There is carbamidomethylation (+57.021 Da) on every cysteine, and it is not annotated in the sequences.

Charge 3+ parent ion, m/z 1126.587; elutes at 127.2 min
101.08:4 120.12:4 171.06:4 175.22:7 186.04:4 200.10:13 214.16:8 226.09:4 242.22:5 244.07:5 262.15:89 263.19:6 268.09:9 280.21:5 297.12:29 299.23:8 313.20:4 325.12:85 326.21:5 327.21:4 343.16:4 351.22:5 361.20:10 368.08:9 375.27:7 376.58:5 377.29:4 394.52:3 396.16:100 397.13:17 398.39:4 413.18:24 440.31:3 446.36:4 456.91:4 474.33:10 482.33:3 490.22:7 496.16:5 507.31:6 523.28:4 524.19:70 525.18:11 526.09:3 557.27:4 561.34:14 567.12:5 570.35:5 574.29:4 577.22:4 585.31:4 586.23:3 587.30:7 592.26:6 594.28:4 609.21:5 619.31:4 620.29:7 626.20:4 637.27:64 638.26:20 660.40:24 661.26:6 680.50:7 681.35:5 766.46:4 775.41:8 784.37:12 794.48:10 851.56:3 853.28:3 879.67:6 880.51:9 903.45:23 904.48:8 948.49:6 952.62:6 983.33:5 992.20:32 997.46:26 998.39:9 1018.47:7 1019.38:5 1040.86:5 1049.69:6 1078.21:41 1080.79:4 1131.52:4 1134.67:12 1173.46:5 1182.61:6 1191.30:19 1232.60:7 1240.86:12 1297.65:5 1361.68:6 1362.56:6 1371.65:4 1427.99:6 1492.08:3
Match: (-18.01)-ENVAQLFNVLLGDSHGLNIETLDKDVALDSR
Probability correct: 0.60
Next best: n/a
Neutral mass: 3376.739 Da
Fragment matches:
ion	m/z
Imm-F	120.12
y1	175.22
b2	226.09
y2-H2O	244.07
y2	262.15
a3	297.12
b3	325.12
a4	368.08
y3	377.29
b4	396.16
b4 13C	397.13
y4	490.22
b5	524.19
b5 13C	525.18
y5	561.34
b6-H2O	619.31
b6-NH3	620.29
b6	637.27
b6 13C	638.26
y6	660.40
y6 13C	661.26
y7	775.41
b7	784.37
y22 3+	794.48
y15 2+	851.56
y8	903.45
y8 13C	904.48
y17 2+	948.49
b18 2+	952.62
y18 2+	992.20
b9	997.46
b9 13C	998.39
y9	1018.47
y9 13C	1019.38
y19 2+	1049.69
y20 2+	1078.21
y10	1131.52
y21 2+	1134.67
y22 2+	1191.30
y11	1232.60
y23 2+	1240.86
y24 2+	1297.65
y12	1361.68
y12 13C	1362.56

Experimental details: Organism: Salmonella phage SPN3US. Conditions of this sample: material: cells; medium: M9CA medium with glucose. Digested with trypsin. The measurements were made on Orbitrap Fusion Lumos. Fragments were measured at unit resolution, so match them within 0.5 m/z.